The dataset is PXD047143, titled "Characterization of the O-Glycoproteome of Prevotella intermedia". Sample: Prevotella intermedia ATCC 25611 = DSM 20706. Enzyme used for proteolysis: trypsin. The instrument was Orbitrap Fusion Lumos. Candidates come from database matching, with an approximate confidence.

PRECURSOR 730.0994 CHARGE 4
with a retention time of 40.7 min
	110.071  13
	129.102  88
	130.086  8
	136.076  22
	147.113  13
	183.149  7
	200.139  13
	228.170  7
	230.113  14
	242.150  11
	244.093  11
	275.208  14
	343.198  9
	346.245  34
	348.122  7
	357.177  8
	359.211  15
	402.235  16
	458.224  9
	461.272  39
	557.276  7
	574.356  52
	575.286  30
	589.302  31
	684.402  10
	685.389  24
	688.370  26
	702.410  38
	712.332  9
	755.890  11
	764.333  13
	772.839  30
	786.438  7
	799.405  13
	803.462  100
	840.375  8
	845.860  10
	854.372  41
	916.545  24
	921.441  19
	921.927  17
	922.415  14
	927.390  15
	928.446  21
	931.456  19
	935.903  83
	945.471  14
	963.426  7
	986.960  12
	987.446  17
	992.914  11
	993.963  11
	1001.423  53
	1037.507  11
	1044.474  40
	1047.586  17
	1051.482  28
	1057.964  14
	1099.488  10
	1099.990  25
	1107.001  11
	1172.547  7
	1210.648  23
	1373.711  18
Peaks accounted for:
- 110.071: imm(H)
- 129.102: y(1)-H2O
- 130.086: y(1)-NH3
- 136.076: imm(Y)
- 147.113: y(1)
- 200.139: int(AK)
- 228.170: b(2)
- 230.113: int(TQ)
- 242.150: int(LQ)
- 275.208: y(2)
- 343.198: y(6)-NH3 2+
- 346.245: y(3)
- 348.122: int(MSE)
- 357.177: int(QLD)
- 359.211: b(3)
- 402.235: y(7) 2+
- 458.224: int(SELQ)
- 461.272: y(4)
- 557.276: b(5)-H2O
- 574.356: y(5)
- 575.286: b(5)
- 684.402: y(6)-H2O
- 685.389: y(6)-NH3
- 688.370: b(6)
- 702.410: y(6)
- 755.890: y(12) 2+
- 764.333: b(13)-NH3 2+
- 772.839: b(13) 2+
- 786.438: y(7)-NH3
- 799.405: y(13) 2+
- 803.462: y(7)
- 845.860: b(14)-NH3 2+
- 854.372: b(14) 2+
- 916.545: y(8)
- 921.441: y(15) 2+
- 927.390: b(15)-NH3 2+
- 928.446: b(8)-NH3
- 935.903: b(15) 2+
- 945.471: b(8)
- 986.960: y(16) 2+
- 992.914: b(16)-NH3 2+
- 1001.423: b(16) 2+
- 1047.586: y(9)
- 1051.482: y(17) 2+
- 1057.964: b(17) 2+
- 1099.488: b(18)-H2O 2+
- 1099.990: b(18)-H2O 2+ M+1
- 1107.001: y(18)-NH3 2+
- 1210.648: y(10)
- 1373.711: y(11)
Peptide: KVMSELQD(me)MDESHYYMITQLDAKK
How sure: 50%
Close rivals: KVMSELQDMDE(me)SHYYMITQLDAKK (prob. 25%); KVMSELQDMD(me)ESHYYMITQLDAKK (prob. 5%)
Same sequence; the site is what is uncertain.
Neutral mass: 2916.368 Da